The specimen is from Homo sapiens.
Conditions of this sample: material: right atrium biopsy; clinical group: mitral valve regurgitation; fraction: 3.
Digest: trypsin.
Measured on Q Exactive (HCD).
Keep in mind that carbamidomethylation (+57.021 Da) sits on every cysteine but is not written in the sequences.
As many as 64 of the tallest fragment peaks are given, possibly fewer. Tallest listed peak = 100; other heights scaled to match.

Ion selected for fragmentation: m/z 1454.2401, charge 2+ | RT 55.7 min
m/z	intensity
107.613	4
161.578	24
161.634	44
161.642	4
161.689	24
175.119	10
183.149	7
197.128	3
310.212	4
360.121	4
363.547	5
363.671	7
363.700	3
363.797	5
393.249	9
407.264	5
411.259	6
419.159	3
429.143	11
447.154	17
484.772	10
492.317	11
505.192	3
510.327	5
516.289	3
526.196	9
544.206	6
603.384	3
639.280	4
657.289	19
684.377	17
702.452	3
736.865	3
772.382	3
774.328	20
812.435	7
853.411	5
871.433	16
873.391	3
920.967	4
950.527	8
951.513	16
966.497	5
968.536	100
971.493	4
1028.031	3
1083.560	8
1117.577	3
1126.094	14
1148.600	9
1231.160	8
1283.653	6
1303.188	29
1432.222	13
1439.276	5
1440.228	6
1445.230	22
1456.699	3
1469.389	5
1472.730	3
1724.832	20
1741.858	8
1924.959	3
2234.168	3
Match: [Acetyl]-MEGSPIPVLTVPTAPYEDQRPAGGGGLR
Conf.: 0.99
Explained intensity: 64%; Backbone bonds with an ion: 16 of 27; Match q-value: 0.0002
Labelled peaks: 175.119 y1 | 516.289 y6 | 684.377 y8 | 968.536 y10 | 1083.560 y11 | 1472.730 y14 | 736.865 y14^2+ | 772.382 y15^2+ | 1741.858 y17 | 871.433 y17^2+ | 920.967 y18^2+ | 971.493 y19^2+ | 1028.031 y20^2+ | 1126.094 y22^2+ | 1231.160 y24^2+ | 1303.188 y26^2+ | 360.121 b3 | 447.154 b4 | 544.206 b5 | 657.289 b6 | 853.411 b8 | 966.497 b9 | 951.513 y10-NH3 | 1724.832 y17-NH3 | 1924.959 y19-NH3 | 2234.168 y22-NH3 | 1117.577 y22-NH3^2+ | 429.143 b4-H2O | 526.196 b5-H2O | 639.280 b6-H2O | 1148.600 b11-H2O | 419.159 a4 | 1445.230 parent-H2O^2+ | 197.128 PV internal | 310.212 IPV internal | 407.264 PIPV internal | 411.259 PVLT internal | 505.192 PYED internal | 510.327 PVLTV internal